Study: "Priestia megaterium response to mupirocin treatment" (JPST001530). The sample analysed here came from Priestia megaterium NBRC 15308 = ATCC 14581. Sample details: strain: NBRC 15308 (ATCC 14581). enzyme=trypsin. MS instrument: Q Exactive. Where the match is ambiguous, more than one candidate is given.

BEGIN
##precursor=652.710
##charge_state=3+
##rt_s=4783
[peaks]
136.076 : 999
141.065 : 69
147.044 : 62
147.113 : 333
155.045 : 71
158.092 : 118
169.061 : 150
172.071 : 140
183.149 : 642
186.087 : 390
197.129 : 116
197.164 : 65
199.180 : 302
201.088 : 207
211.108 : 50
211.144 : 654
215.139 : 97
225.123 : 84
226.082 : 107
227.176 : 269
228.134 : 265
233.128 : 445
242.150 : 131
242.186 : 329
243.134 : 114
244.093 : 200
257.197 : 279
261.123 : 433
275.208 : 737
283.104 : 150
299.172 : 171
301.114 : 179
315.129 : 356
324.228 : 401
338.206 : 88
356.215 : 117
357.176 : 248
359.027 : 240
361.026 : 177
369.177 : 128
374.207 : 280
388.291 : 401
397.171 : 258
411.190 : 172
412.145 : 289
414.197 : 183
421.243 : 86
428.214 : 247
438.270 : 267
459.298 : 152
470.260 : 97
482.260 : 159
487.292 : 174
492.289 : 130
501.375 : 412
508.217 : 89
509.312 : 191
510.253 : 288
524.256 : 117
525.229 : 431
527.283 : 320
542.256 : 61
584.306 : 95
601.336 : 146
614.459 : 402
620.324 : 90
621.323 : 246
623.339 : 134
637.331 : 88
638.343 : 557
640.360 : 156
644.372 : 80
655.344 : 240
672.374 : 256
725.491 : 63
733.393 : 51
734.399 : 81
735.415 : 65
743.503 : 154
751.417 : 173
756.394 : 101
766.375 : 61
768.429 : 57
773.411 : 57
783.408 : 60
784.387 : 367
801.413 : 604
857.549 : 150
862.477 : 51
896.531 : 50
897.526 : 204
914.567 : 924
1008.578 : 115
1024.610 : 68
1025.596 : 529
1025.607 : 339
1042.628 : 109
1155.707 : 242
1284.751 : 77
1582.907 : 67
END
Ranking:
  YPLLNAEIQGNELLIKK: 0.98
Formula: C90H150N22O26; Cleavages seen: 15 of 16; Protein: Dihydrolipoyllysine-residue succinyltransferase component of 2-oxoglutarate dehydrogenase complex (sucB, A0A0B6AH74); Observed mass: 1955.108 Da
What each peak is:
136.08 immonium Y
914.57 y(8)
275.21 y(2)
211.14 int(PL)
183.15 int(PL-28)
801.41 b(7)
1025.60 y(9)-17
233.13 a(2)
261.12 b(2)
501.38 y(4)
614.46 y(5)
324.23 int(PLL)
388.29 y(3)
186.09 int(NA)
784.39 b(7)-17
315.13 int(NAE)
147.11 y(1)
242.19 int(IK)
199.18 int(LL-28)
374.21 b(3)
257.20 y(2)-18
227.18 int(LL)
438.27 int(PLLN)
228.13 int(LN)
672.37 b(6)
357.18 int(NEL)
428.21 int(LNAE)
1155.71 y(10)
655.34 b(6)-17
201.09 int(AE)
244.09 int(NE)
414.20 int(GNEL)
301.11 int(GNE)
487.29 b(4)
299.17 int(LNA)
743.50 y(6)
459.30 a(4)
857.55 y(7)
283.10 int(GNE-18)
601.34 b(5)
172.07 int(GN)
242.15 int(IQ)
158.09 int(NA-28)
356.22 int(ELL)
243.13 int(EI)
1042.63 y(9)
226.08 int(NE-18)
215.14 int(EI-28)
470.26 int(NELL)
584.31 b(5)-17
338.21 int(ELL-18)
225.12 int(EI-18)
644.37 a(6)
1284.75 y(11)
1024.61 y(9)-18
1582.91 y(14)
735.42 y(13)^2
725.49 y(6)-18
783.41 b(7)-18